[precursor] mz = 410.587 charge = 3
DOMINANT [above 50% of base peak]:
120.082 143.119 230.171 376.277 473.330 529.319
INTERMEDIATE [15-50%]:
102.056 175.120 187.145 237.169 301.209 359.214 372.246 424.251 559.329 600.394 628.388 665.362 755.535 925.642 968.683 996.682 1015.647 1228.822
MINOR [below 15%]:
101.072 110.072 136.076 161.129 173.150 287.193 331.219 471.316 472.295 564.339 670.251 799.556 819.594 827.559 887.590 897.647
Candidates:
#1 (+229.16)-ELGVEPK(+229.16): 99%
Modifications: a TMT 6/10/11-plex tag on the N-terminus and a TMT 6/10/11-plex tag on K7; Formula: C50[13C]8H98N10[15N]2O16; Calculated monoisotopic mass: 1228.7433 Da; Cleavages seen: 6 of 6; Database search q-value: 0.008; Protein: DNA-binding transcriptional regulator NtrC (ntrC, Q0K993); Location: 328-334; Protein's organism: Cupriavidus necator; Measured neutral mass: 1228.739 Da; Residues whose order the peaks leave open: none
Peak labels:
intact tag 230.171
b3 529.319
y1 376.277
y2 473.330
Imm-E 102.056
y2^2 237.169
b4 628.388
b1 359.214
a4 600.394
b2 472.295
a1 331.219

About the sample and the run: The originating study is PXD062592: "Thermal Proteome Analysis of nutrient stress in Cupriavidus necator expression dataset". Species sampled: Cupriavidus necator H16. Experimental condition: strain: H16; material: cells. Digestion was done with trypsin. Instrument for these spectra: Q Exactive. Fragment m/z values are singly charged equivalents where a charge could be assigned, and as recorded otherwise.